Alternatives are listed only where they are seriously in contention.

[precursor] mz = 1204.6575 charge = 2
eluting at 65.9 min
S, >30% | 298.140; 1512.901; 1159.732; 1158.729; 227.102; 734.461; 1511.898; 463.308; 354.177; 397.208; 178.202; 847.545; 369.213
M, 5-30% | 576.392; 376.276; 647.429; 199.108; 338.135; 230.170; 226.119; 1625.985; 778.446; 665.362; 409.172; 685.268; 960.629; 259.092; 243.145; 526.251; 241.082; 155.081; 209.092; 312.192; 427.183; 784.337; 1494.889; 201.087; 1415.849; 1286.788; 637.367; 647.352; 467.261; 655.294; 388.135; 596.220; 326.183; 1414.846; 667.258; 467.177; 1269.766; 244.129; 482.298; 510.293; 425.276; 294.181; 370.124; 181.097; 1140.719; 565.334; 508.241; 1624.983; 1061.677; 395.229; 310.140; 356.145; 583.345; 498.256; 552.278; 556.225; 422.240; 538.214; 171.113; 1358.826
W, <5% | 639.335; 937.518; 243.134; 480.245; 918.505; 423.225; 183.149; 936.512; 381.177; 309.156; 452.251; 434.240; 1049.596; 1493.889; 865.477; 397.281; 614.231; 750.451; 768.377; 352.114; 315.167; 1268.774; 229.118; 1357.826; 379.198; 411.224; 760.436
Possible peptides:
  EEEPEAVLPGAQPTLISAISK(+229.16) (prob. 0.99)
PTMs: a TMT 6/10/11-plex tag on K21
Calculated mass: 2407.3049 Da
Mass error: -1.9 ppm
Intensity explained: 67%
Cleavages seen: 18 of 20
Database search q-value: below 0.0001
Protein match: Fatty acid synthase (Fasn, P19096)
Location: 1851-1871
Organism: Mus musculus
Observed mass: 2407.300 Da
Marked peaks: 226.119 is internal PGA, 230.170 is intact tag, 241.082 is b2-H2O, 259.092 is b2, 294.181 is internal PTL-H2O, 298.140 is internal PEA, 312.192 is internal PTL, 338.135 is internal EEP-H2O, 354.177 is internal PGAQ, 356.145 is internal EEP, 370.124 is b3-H2O, 376.276 is y1, 388.135 is b3, 397.208 is internal PEAV, 425.276 is internal PTLI, 427.183 is internal EPEA, 463.308 is y2, 467.177 is b4-H2O, 510.293 is internal PEAVL, 552.278 is internal PGAQPT, 576.392 is y3, 583.345 is internal PTLISA, 596.220 is b5-H2O, 614.231 is b5, 647.429 is y4, 667.258 is b6-H2O, 685.268 is b6, 734.461 is y5, 784.337 is b7, 847.545 is y6, 960.629 is y7, 1061.677 is y8, 1140.719 is y9-H2O, 1158.729 is y9, 1159.732 is y9 isotope, 1268.774 is y10-H2O, 1269.766 is y10-NH3, 1286.788 is y10, 1357.826 is y11, 1358.826 is y11 isotope, 1414.846 is y12, 1415.849 is y12 isotope, 1493.889 is y13-H2O, 1511.898 is y13, 1512.901 is y13 isotope, 1624.983 is y14

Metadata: The sample was prepared from Mus musculus. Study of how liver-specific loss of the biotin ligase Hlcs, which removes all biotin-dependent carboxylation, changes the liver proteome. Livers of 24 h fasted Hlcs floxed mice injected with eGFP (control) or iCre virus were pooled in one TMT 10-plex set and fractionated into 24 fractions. Enzymatic digestion was performed using trypsin. The fragmentation method was HCD, and the measurements were made on Orbitrap Fusion Lumos.